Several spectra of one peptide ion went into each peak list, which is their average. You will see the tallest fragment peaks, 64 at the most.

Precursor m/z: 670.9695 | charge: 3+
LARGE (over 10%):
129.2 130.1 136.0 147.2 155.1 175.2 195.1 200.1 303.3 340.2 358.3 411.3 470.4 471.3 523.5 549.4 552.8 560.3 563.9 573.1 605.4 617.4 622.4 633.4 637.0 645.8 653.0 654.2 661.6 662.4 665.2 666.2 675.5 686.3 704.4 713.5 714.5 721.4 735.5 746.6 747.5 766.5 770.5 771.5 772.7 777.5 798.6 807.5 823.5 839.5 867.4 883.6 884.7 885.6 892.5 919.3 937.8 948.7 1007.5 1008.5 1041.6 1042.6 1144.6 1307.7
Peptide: HGGFAYAYHDDDLSLSSR, probability 0.99
Chemical formula: C88H123N25O30
Monoisotopic mass: 2009.8868 Da
Assigned peaks:
136.0  imm(Y)
175.2  y1
195.1  b2
200.1  b4 2+
470.4  b5
549.4  y5
560.3  b10 2+
563.9  y10-H2O 2+
573.1  y10 2+
633.4  b6
654.2  y11 2+
662.4  y6
665.2  precursor-H2O 3+
675.5  b12 2+
704.4  b7
766.5  b14-H2O 2+
771.5  y13 2+
777.5  y7
839.5  a8
867.4  b8
892.5  y8
919.3  b17 2+
937.8  y17 2+
1007.5  y9
1008.5  y9 isotope
1144.6  y10
1307.7  y11

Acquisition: Organism(s): Zea mays. Precursor fragmentation: HCD. Expect fragment mass errors of up to 0.5 m/z.